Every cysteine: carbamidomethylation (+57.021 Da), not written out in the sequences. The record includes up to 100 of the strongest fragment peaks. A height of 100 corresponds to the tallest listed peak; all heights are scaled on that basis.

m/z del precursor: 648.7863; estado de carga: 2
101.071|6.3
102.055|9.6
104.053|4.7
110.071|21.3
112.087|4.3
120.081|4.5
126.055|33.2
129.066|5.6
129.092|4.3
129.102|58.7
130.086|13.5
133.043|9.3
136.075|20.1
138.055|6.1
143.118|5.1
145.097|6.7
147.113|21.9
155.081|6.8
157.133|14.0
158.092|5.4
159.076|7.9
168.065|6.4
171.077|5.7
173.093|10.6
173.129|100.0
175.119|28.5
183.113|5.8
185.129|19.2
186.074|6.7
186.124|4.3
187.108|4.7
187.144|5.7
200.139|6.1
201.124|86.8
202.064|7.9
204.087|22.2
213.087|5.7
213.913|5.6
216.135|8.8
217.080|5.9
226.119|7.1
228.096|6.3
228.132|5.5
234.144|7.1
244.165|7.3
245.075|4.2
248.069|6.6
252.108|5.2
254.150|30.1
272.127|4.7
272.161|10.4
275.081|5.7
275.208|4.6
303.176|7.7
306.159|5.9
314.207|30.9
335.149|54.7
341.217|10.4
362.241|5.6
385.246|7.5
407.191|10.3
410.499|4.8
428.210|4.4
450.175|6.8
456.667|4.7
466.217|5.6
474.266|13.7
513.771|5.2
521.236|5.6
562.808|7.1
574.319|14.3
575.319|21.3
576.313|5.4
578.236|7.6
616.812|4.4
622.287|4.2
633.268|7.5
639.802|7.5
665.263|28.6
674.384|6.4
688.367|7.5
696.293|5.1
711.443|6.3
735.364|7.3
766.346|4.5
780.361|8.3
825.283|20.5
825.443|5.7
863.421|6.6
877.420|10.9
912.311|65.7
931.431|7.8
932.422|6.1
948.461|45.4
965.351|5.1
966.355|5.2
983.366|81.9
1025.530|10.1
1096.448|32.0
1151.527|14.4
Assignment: SIIASCSQDCR (99%)
Modified residues: only the fixed ones | Calculated monoisotopic mass: 1295.5598 Da | Precursor mass error: -1.4 ppm | Bonds covered: 8 of 10 | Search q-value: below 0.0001 | Observed mass: 1295.558 Da | Stretches of unproven order: S1-I2, S5-C6
Identified fragments: 173.129 (a2) | 201.124 (b2) | 983.366 (y8) | 335.149 (y2) | 1096.448 (y9) | 314.207 (b3) | 254.150 (internal IAS-H2O) | 665.263 (y5) | 175.119 (y1) | 272.161 (internal IAS) | 133.043 (imm. C(cam)) | 578.236 (y4) | 385.246 (b4) | 450.175 (y3) | 101.071 (imm. Q) | 183.113 (b2-H2O) | 158.092 (y1-NH3) | 966.355 (y8-H2O isotope) | 965.351 (y8-H2O) | 456.667 (y7 2+) | 112.087 (imm. R-NH3)

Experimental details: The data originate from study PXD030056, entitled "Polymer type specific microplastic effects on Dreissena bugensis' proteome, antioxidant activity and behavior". The sample was taken from Dreissena rostriformis bugensis. Conditions of this sample: material: digestive gland. Protein cleavage by trypsin. The instrument used was Q Exactive HF-X.